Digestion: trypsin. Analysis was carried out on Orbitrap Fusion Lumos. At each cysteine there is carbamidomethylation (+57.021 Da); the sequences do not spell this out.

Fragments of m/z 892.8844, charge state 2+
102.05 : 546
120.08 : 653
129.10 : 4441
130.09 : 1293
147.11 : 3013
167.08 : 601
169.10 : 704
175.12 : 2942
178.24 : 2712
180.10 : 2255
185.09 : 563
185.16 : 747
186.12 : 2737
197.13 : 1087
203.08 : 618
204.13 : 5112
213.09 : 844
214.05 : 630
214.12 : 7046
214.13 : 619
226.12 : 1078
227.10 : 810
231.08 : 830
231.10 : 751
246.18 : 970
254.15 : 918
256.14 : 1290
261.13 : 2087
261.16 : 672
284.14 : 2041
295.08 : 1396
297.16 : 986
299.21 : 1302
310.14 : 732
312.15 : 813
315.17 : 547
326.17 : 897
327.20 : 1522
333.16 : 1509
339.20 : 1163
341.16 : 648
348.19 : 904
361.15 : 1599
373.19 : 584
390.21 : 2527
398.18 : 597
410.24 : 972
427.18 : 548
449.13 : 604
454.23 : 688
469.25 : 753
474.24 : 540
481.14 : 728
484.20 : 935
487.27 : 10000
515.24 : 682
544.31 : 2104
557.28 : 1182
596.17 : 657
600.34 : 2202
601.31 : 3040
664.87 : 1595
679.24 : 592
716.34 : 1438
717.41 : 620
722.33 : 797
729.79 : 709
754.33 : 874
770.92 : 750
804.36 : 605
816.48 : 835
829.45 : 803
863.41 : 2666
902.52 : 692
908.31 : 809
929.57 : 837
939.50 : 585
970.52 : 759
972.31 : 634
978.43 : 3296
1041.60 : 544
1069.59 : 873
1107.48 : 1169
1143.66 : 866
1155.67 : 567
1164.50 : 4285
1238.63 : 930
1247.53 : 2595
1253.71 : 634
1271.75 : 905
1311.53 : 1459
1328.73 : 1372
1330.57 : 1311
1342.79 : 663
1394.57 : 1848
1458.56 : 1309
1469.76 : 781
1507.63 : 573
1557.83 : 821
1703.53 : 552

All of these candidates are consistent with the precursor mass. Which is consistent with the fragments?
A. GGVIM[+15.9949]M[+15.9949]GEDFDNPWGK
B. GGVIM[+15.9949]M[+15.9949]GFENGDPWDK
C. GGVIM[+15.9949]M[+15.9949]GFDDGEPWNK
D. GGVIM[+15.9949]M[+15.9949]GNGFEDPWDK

GGVIM[+15.9949]M[+15.9949]GEDFDNPWGK, candidate A. Counting the matched b and y ions gives 16 for A, 9 for B, 10 for C and 9 for D.

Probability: 99%
Peak assignments: 102.05 -> immonium E | 120.08 -> immonium F | 129.10 -> y1-H2O | 130.09 -> y1-NH3 | 147.11 -> y1 | 186.12 -> a3 | 204.13 -> y2 | 214.12 -> b3 | 299.21 -> a4 | 327.20 -> b4 | 341.16 -> int. PWG | 373.19 -> y3-NH3 | 390.21 -> y3 | 398.18 -> int. NPW | 410.24 -> b5-CH4SO | 449.13 -> int. M[+15.9949]GED | 469.25 -> y4-H2O | 474.24 -> b5 | 481.14 -> int. M[+15.9949]M[+15.9949]GE | 487.27 -> y4 | 557.28 -> b6-CH4SO | 601.31 -> y5 | 716.34 -> y6 | 729.79 -> y12++ | 863.41 -> y7 | 978.43 -> y8 | 1107.48 -> y9 | 1164.50 -> y10 | 1247.53 -> y11-CH4SO | 1311.53 -> y11 | 1394.57 -> y12-CH4SO | 1458.56 -> y12
Probable second peptide in the scan: GKEEAKDVIVAITDAVK, 2+, precursor 893.50. Ions: 246.18 -> y2 | 315.17 -> b3 | 515.24 -> b5 | 717.41 -> y7 | 816.48 -> y8 | 929.57 -> y9 | 970.52 -> b9 | 1069.59 -> b10 | 1143.66 -> y11 | 1253.71 -> b12 | 1271.75 -> y12 | 1342.79 -> y13